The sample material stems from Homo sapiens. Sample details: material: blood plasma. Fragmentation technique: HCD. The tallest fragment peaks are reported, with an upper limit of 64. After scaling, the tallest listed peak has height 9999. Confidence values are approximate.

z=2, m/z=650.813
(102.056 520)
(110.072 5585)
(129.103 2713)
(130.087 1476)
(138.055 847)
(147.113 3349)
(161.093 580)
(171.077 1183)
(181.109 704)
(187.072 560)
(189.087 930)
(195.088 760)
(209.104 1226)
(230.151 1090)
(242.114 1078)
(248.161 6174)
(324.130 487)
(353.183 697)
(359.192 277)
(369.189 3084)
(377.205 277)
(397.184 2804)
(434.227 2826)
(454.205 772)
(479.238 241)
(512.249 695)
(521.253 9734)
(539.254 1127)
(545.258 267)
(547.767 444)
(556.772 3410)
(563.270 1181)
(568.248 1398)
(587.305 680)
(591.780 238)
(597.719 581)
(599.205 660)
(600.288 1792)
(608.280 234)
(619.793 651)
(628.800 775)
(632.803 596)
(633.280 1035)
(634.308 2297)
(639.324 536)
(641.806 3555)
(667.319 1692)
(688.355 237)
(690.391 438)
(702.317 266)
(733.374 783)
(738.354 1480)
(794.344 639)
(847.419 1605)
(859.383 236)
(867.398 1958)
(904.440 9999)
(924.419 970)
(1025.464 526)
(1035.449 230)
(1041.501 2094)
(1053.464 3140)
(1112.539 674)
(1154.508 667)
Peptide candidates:
- TSAHGNVAEGETK [secure]
PTMs: none
Elemental formula: C52H85N17O22
Calculated monoisotopic mass: 1299.6055 Da
Matched intensity: 90%
Cleavages seen: 12 of 12
Protein's organism: Homo sapiens
Measured neutral mass: 1299.611 Da
Residues whose order the peaks leave open: none
Peak annotations: 102.056 is Imm-E; 110.072 is Imm-H; 129.103 is y1-H2O; 130.087 is y1-NH3; 147.113 is y1; 161.093 is a2; 171.077 is b2-H2O; 181.109 is int AH-CO; 187.072 is int EG; 189.087 is b2; 195.088 is int HG; 209.104 is int AH; 230.151 is y2-H2O; 242.114 is b3-H2O; 248.161 is y2; 359.192 is y3-H2O; 369.189 is a4; 377.205 is y3; 397.184 is b4; 434.227 is y4; 454.205 is b5; 512.249 is y10-H2O²⁺; 521.253 is y10²⁺; 545.258 is y5-H2O; 547.767 is y11-H2O²⁺; 556.772 is y11²⁺; 563.270 is y5; 568.248 is b6; 591.780 is y12-NH3²⁺; 600.288 is y12²⁺; 634.308 is y6; 639.324 is a7; 641.806 is precursor-H2O²⁺; 667.319 is b7; 733.374 is y7; 738.354 is b8; 847.419 is y8; 867.398 is b9; 904.440 is y9; 924.419 is b10; 1025.464 is a11; 1035.449 is b11-H2O; 1041.501 is y10; 1053.464 is b11; 1112.539 is y11; 1154.508 is b12